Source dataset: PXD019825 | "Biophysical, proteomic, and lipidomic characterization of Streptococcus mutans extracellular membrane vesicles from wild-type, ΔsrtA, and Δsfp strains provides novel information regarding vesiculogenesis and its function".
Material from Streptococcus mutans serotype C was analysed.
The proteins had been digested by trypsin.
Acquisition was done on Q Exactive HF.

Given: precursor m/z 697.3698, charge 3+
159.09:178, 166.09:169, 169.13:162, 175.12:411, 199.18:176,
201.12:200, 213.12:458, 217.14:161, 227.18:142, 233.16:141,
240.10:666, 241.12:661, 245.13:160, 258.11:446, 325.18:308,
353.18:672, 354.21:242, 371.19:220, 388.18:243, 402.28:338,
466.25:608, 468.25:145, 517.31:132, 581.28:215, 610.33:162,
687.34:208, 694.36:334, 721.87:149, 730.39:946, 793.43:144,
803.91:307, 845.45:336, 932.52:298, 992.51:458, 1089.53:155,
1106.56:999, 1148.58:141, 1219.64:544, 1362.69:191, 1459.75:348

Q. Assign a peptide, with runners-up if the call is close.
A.
1. EQLIFPE(+14.02)INFDNVDKVR	90%

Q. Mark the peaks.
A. 175.12 = y1+; 199.18 = int. LI-CO; 213.12 = int. PE(+14.02)-CO; 217.14 = int. FP-CO; 227.18 = int. LI; 240.10 = b2-H2O+; 241.12 = int. PE(+14.02); 245.13 = int. FP; 258.11 = b2+; 353.18 = b3-H2O+; 371.19 = b3+; 388.18 = int. FPE(+14.02); 402.28 = y3+; 468.25 = int. PE(+14.02)IN; 517.31 = y4+; 610.33 = y10++; 721.87 = y12-NH3++; 730.39 = y12++; 803.91 = y13++; 845.45 = y7+; 992.51 = y8+; 1089.53 = y9-NH3+; 1106.56 = y9+; 1219.64 = y10+; 1362.69 = y11+; 1459.75 = y12+

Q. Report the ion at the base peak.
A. m/z 1106.56 is y9+: the last 9 residues (NFDNVDKVR), charge 1+.

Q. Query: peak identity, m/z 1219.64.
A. At m/z 1219.64 the ion is y10+, which denotes the last 10 residues (INFDNVDKVR), charge 1+.

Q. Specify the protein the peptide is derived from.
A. Large ribosomal subunit protein uL5 (rplE, Q8DS25), residues 135 to 151.